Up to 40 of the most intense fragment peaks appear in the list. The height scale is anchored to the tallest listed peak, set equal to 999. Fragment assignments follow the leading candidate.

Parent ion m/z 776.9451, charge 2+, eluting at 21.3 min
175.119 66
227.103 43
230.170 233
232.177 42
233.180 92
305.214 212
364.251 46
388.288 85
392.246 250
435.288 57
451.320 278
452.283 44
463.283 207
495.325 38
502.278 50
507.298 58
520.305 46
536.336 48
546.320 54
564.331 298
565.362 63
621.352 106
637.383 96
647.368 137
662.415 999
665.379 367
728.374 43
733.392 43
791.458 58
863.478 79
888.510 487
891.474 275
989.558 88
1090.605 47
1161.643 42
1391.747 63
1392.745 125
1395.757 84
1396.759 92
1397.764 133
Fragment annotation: 227.103 = int(PE), 305.214 = intact tag, 364.251 = a1, 392.246 = b1, 435.288 = a2, 451.320 = y1, 463.283 = b2, 536.336 = a3, 546.320 = b3-18, 564.331 = b3, 565.362 = y2, 637.383 = a4, 647.368 = b4-18, 662.415 = y3, 665.379 = b4, 791.458 = y4, 863.478 = a6, 888.510 = y5, 891.474 = b6, 989.558 = y6, 1090.605 = y7, 1161.643 = y8
Hits:
1) [+304.2071]-SATTPEPNK[+304.2071], 99%
Mods: a TMTpro tag on the N-terminus and a TMTpro tag on K9
Calculated mass: 1551.8754 Da
Matched intensity: 75%
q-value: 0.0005
Observed mass: 1551.876 Da
Order taken from the database: none

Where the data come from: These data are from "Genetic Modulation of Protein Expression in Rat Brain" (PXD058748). Species: Rattus norvegicus. Sample details: material: whole brain. Digestion of the proteins employed trypsin. The mass spectrometer used was Orbitrap Fusion, with HCD as the fragmentation method.